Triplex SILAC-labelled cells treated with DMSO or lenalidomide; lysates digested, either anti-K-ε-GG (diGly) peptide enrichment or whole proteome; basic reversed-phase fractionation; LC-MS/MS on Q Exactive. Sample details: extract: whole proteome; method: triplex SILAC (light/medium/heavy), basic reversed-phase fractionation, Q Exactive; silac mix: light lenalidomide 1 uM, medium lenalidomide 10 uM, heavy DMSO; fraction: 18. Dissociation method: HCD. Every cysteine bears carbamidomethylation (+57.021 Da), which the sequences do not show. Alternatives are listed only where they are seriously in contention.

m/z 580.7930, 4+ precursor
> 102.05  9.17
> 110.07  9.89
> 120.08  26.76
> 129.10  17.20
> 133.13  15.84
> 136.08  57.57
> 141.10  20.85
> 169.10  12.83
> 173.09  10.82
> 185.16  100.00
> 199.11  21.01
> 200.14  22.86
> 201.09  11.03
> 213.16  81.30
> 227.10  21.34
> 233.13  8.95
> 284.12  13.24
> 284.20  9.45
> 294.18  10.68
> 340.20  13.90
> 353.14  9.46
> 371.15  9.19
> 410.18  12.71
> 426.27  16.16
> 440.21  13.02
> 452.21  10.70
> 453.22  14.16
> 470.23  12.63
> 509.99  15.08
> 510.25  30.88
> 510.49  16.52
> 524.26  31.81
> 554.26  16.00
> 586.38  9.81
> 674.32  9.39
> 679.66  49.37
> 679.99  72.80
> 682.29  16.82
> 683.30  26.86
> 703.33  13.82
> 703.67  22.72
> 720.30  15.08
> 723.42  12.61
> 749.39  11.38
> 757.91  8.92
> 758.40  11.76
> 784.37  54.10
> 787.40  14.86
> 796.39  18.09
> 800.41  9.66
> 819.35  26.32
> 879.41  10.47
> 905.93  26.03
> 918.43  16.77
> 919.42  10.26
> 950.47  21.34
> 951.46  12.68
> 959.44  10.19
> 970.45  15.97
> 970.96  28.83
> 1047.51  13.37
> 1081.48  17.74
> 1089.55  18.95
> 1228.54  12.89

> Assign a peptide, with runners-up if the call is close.
VLAPEGSVPNKFYVHNDMFR
Match probability: 99%

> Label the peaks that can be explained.
a2 185.16, b2 213.16, y17+++ M+1 679.99, Imm-Y 136.08, y12++ 784.37, y17+++ 679.66, y17++++ M+1 510.25, y16++ M+1 970.96, Imm-F 120.08, y6 819.35, y15++ 905.93, y18+++ M+1 703.67, internal-PE 227.10, internal-PE-CO 199.11, internal-AP-CO 141.10, y8 1081.48, y5 682.29, y7 918.43, y17++++ M+2 510.49, y16++ 970.45, y17++++ 509.99, y3 453.22, internal-PNK 340.20, y18+++ 703.33, internal-PEG 284.12, y9 1228.54, internal-AP 169.10, y6++ 410.18, internal-PNKFYV 749.39, Imm-H 110.07, b3 284.20, internal-PEGS 371.15, Imm-E 102.05